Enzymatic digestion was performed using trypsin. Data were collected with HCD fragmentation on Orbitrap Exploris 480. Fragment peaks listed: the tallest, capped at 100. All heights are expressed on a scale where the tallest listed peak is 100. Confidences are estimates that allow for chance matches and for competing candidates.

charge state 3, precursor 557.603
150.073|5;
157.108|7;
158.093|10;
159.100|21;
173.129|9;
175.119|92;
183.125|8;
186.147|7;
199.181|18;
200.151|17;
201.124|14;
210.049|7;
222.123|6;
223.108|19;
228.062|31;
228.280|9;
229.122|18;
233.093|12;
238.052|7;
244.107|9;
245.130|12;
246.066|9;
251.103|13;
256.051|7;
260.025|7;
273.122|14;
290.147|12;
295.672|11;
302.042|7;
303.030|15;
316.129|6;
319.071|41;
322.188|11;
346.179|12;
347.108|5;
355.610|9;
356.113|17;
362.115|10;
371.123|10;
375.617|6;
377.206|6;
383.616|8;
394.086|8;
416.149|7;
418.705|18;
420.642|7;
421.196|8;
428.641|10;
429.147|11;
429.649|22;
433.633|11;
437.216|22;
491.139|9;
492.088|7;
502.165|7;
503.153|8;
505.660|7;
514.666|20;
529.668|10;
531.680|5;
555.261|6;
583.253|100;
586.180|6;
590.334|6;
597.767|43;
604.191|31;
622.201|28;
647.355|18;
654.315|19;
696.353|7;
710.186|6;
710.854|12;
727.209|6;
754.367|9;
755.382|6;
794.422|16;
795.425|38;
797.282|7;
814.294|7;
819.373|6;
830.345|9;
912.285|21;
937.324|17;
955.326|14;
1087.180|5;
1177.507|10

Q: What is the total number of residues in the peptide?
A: Residues: 14.

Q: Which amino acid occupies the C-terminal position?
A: Arginine [R].

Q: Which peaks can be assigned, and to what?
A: 175.119 = y1, 590.334 = y5, 295.672 = y5++, 418.705 = y7++, 597.767 = y10++, 654.315 = y11++, 710.854 = y12++, 754.367 = y13++, 251.103 = b2, 157.108 = y1-H2O, 158.093 = y1-NH3, 819.373 = y7-NH3, 1177.507 = y10-NH3, 233.093 = b2-H2O, 346.179 = b3-H2O, 223.108 = a2

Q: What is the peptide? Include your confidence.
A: YSLIGWDMDTTGRR [very high, 99%]

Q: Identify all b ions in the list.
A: b2.

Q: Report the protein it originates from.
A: Exuperantia (692812, Q2F6A0), residues 36 to 49.